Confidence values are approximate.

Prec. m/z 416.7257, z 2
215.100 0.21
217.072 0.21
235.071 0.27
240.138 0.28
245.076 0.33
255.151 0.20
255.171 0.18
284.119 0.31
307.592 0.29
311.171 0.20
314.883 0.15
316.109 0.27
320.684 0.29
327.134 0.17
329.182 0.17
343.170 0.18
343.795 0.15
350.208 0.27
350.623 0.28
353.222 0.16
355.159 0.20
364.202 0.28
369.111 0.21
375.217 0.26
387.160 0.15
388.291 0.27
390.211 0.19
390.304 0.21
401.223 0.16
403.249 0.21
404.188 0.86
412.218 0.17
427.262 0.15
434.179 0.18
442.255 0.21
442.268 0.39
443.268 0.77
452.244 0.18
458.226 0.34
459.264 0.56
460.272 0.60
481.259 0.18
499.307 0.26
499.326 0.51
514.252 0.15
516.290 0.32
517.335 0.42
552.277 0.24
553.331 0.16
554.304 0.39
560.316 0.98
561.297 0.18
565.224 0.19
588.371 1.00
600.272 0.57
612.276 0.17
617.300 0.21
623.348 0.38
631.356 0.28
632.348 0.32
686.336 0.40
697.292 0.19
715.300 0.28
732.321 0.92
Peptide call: DEAEKIK (95%)
Modifications: none; Chemical formula: C35H61N9O14; Calculated mass: 831.4338 Da; Share of listed intensity explained: 18%; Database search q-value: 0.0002; Residues the ladder does not order: D1-E2, K5-I6
What each peak is:
b2	245.076
b3	316.109
y6-H2O^2	350.208
y3	388.291
y4-H2O	499.326
y4	517.335
y5	588.371
b6	686.336

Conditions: The sample was prepared from Brucella abortus. Conditions of this sample: material: cell lysate; extract: Strep-tag affinity pull-down of MpcA (MagStrep XT beads). For digestion, trypsin was used. Spectra were acquired on timsTOF Pro.